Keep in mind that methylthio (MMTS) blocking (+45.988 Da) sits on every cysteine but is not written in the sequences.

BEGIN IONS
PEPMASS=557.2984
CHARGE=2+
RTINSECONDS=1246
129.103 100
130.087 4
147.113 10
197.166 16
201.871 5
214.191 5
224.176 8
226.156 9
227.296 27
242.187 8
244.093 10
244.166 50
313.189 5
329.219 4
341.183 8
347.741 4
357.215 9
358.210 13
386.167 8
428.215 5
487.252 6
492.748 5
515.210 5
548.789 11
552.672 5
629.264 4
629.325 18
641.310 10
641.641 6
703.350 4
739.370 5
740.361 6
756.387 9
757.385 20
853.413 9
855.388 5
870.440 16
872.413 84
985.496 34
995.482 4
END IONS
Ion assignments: 147.113 [y1], 244.166 [y2], 358.210 [y3], 487.252 [y4], 629.325 [y6], 757.385 [y7], 872.413 [y8], 985.496 [y9], 242.187 [b2], 357.215 [b3], 756.387 [b7], 870.440 [b8], 129.103 [y1-18], 130.087 [y1-17], 226.156 [y2-18], 341.183 [y3-17], 740.361 [y7-17], 855.388 [y8-17], 224.176 [b2-18], 739.370 [b7-17], 853.413 [b8-17], 214.191 [a2], 329.219 [a3], 548.789 [parent-17^2], 244.093 [int(DQ)], 386.167 [int(DQAA)], 428.215 [int(IDQA)]
Candidates:
#1 KIDQAAENPK - 0.99
Modified residues: none; Elemental formula: C47H80N14O17; Peptide ends: one end was not made by the enzyme

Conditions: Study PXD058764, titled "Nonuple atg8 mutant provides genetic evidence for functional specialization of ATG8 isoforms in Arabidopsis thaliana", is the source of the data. Source organism: Arabidopsis thaliana. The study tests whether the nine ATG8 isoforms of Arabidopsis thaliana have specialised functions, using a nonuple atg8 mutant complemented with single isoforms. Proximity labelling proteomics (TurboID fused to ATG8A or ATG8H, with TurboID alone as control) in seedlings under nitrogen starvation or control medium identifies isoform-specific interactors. The sample: strain: Col-0; material: seedlings, 7-day-old; extract: streptavidin pull-down of biotinylated proteins, on-bead trypsin digest. Proteolysis was carried out with trypsin. The fragmentation method was HCD, and the measurements were made on Orbitrap Exploris 480.